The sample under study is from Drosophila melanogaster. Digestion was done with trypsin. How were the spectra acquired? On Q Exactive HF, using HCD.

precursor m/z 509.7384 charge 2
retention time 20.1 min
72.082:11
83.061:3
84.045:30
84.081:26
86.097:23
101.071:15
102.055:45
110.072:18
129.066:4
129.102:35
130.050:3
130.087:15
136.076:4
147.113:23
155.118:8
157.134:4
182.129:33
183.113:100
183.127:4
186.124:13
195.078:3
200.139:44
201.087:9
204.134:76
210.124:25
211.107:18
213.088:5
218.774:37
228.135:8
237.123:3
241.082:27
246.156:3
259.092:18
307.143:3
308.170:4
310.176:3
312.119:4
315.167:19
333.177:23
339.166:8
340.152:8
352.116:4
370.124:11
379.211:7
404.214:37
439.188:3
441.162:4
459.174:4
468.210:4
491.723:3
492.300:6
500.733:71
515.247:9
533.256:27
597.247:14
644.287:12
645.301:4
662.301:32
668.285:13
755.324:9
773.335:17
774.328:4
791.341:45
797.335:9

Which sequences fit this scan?
  QVEEEAEGK (99%)

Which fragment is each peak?
147.113 [y1], 204.134 [y2], 333.177 [y3], 404.214 [y4], 533.256 [y5], 662.301 [y6], 791.341 [y7], 228.135 [b2], 129.102 [y1-18], 130.087 [y1-17], 186.124 [y2-18], 315.167 [y3-18], 515.247 [y5-18], 644.287 [y6-18], 773.335 [y7-18], 210.124 [b2-18], 211.107 [b2-17], 339.166 [b3-18], 340.152 [b3-17], 468.210 [b4-18], 597.247 [b5-18], 668.285 [b6-18], 797.335 [b7-18], 101.071 [a1], 200.139 [a2], 500.733 [precursor-18^2], 201.087 [internal EA], 241.082 [internal EE-18], 259.092 [internal EE], 459.174 [internal EEEA], 72.082 [imm. V], 84.045 [imm. E-18], 84.081 [imm. K-17], 102.055 [imm. E]

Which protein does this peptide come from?
Myosin heavy chain, muscle (Mhc, P05661), residues 1345 to 1353 (shared; other genes: 1).

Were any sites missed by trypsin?
None.

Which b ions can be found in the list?
b2.

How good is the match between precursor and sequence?
With a calculated m/z of 509.7380, the error comes to +0.8 ppm.